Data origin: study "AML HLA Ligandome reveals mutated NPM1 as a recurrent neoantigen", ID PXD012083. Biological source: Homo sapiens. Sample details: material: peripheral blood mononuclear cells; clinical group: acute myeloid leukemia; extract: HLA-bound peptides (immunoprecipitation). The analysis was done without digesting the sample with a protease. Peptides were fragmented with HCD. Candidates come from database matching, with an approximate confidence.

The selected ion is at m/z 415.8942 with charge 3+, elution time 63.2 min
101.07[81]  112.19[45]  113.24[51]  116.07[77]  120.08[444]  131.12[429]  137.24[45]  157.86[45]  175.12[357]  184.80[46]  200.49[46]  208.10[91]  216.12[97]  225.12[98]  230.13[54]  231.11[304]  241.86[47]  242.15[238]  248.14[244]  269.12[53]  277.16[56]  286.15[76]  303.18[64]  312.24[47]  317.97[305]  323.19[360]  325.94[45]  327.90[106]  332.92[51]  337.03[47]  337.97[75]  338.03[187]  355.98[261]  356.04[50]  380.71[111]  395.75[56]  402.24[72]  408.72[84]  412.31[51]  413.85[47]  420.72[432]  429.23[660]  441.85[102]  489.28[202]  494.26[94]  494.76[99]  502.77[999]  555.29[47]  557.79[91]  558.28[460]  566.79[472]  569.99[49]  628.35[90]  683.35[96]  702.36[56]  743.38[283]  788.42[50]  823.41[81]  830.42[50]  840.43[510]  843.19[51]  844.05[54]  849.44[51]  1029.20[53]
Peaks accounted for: 101.07 Imm-Q, 120.08 Imm-F, 175.12 y1+, 225.12 b2-NH3+, 242.15 b2+, 286.15 y2-NH3+, 303.18 y2+, 323.19 y5++, 380.71 y6++, 402.24 y3+, 420.72 y7-NH3++, 429.23 y7++, 489.28 y4+, 502.77 y8++, 555.29 internal-PDRSV, 557.79 y9-H2O++, 558.28 y9-NH3++, 566.79 y9++, 628.35 y5-NH3+, 683.35 internal-PDRSVQ, 743.38 y6-NH3+, 840.43 y7-NH3+
Suggested sequence: LQFPDRSVQR (0.99)
PTMs: none
Precursor mass error: -1.4 ppm
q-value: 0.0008
Species: Homo sapiens
Precursor neutral mass: 1244.661 Da
Order not fixed by the main ion series: none